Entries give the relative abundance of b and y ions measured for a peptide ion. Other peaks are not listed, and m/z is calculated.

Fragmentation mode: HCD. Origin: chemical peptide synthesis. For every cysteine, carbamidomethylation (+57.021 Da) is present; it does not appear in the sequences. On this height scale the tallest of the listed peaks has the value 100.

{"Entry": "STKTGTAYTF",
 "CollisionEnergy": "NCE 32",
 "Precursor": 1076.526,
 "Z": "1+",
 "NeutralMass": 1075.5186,
 "MZ": [317.182, 418.230, 475.251, 576.299, 647.336, 810.399, 888.446, 911.447],
 "intensity": [60.9, 95.8, 43.9, 68.1, 100.0, 66.8, 85.1, 65.7],
 "assignment": ["b3", "b4", "b5", "b6", "b7", "b8", "y8", "b9"]}

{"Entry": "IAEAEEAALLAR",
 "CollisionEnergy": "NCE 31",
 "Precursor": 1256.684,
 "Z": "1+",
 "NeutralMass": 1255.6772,
 "MZ": [175.119, 246.156, 359.240, 385.208, 472.324, 514.251, 543.361, 614.398, 643.293, 714.330, 743.441, 785.368, 872.484, 898.452, 943.521, 1011.536, 1072.563, 1143.600],
 "intensity": [71.7, 13.5, 10.5, 12.8, 15.8, 19.2, 11.5, 91.4, 15.8, 40.1, 65.0, 85.7, 6.5, 54.9, 100.0, 12.9, 12.2, 8.5],
 "assignment": ["y1", "y2", "y3", "b4", "y4", "b5", "y5", "y6", "b6", "b7", "y7", "b8", "y8", "b9", "y9", "b10", "y10", "y11"]}

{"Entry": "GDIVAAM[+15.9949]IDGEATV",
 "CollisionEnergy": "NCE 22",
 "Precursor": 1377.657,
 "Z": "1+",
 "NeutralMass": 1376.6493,
 "MZ": [674.318, 787.402, 851.382, 902.429, 922.419, 959.450, 993.456, 1088.493, 1159.530, 1260.578],
 "intensity": [33.6, 53.6, 17.0, 33.3, 22.5, 14.9, 21.7, 100.0, 91.1, 49.9],
 "assignment": ["b7", "b8", "y8", "b9", "y9", "b10", "y10", "b11", "b12", "b13"]}